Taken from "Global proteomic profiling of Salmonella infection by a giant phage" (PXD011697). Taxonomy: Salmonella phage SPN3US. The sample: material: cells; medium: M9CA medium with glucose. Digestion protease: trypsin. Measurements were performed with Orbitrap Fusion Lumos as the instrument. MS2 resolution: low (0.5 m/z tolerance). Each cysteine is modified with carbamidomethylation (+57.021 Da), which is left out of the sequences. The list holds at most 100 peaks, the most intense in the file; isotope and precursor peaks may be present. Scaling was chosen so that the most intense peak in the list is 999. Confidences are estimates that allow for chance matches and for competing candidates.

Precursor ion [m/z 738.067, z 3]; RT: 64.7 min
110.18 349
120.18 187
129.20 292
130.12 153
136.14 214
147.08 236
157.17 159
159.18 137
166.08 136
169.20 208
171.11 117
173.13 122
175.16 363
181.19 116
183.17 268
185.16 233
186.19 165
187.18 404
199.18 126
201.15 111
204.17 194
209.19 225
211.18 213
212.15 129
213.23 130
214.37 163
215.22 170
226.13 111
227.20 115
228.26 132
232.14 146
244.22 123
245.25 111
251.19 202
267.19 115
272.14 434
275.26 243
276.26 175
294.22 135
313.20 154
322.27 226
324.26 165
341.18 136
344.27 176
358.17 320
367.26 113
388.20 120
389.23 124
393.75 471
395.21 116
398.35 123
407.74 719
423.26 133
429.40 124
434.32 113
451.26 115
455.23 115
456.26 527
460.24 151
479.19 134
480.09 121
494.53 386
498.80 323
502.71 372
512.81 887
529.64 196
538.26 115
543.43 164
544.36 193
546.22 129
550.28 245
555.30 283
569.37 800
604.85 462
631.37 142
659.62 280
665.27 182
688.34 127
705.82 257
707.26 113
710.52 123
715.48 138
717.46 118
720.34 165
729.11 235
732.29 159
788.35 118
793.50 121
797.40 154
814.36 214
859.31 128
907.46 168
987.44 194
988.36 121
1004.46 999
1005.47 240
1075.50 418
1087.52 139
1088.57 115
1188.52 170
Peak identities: 175.16 is y1 +R, 451.26 is y3 +YL, 550.28 is y4 +V, 665.27 is y5 +D, 793.50 is y6 +Q, 907.46 is y7 +N, 1004.46 is y8 +P, 502.71 is y8²⁺, 1075.50 is y9 +A, 538.26 is y9²⁺, 1188.52 is y10 +L, 313.20 is b2 +RR, 272.14 is b4²⁺ +DD, 358.17 is b6²⁺ +TA, 814.36 is b7 +V, 407.74 is b7²⁺, 456.26 is b8²⁺ +P, 512.81 is b9²⁺ +L, 569.37 is b10²⁺ +L, 604.85 is b11²⁺ +A, 710.52 is b13²⁺ +PN, 157.17 is b2²⁺ or y1-H2O, 732.29 is precursor-H2O³⁺, 136.14 is Imm-Y, 1005.47 is y8 isotope
Likeliest peptide: RRDDTAVPLLAPNQDVYLR (firm, 99%)
Modifications: none; Elemental formula: C96H158N30O30; Theoretical neutral mass: 2211.1760 Da; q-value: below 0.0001